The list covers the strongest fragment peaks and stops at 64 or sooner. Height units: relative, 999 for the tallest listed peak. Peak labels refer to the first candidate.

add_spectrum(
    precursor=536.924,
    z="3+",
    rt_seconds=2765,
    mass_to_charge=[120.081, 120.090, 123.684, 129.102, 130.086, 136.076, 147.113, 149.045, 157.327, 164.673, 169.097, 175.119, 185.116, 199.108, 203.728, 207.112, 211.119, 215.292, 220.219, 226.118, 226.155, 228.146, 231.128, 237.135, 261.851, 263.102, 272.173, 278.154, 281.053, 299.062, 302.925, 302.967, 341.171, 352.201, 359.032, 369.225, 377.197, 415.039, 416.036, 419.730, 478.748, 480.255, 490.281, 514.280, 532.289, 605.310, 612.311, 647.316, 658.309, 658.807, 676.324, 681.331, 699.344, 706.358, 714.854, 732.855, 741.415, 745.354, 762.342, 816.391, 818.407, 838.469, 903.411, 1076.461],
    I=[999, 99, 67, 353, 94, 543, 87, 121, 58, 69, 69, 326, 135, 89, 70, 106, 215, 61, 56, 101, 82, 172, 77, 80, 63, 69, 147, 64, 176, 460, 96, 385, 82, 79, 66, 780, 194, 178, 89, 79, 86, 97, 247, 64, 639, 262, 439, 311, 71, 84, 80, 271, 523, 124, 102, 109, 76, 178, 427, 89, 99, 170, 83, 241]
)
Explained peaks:
175.119	y1 +R
377.197	y3 +AM
490.281	y4 +L
605.310	y5 +D
706.358	y6 +T
676.324	y12++
732.855	y13++ +L
745.354	b7
816.391	b8 +A
903.411	b9 +S
237.135	y4-NH3++
612.311	b6-H2O
Peptide: GSLDRTDASTDLAMR
Confidence in the match: 0.98
Alternative assignments: none
Chemical formula: C63H109N21O26S
Cleavages seen: 9 of 14
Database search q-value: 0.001
Protein: Protein Daple (CCDC88C, Q9P219)
Location: 1495-1509
Order not fixed by the main ion series: G1-S2, D4-D7, A13-M14
Probably co-isolated: ARPATDSFDDYPPR/3 at m/z 536.59, with b2 228.146, y2 272.173, y3 369.225, y4 532.289, y5 647.316, b7 699.344, y6 762.342, b10 1076.461

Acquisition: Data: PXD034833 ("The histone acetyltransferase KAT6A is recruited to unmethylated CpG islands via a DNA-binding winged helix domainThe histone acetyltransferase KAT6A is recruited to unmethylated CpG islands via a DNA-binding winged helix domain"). organism=Homo sapiens. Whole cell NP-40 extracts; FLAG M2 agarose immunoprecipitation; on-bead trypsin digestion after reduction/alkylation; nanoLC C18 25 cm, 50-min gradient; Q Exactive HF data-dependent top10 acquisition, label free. Conditions of this sample: strain: HEK293; material: cells; extract: FLAG immunoprecipitation. Enzymatic digestion was performed using trypsin. MS2 spectra: HCD, acquired on Q Exactive HF.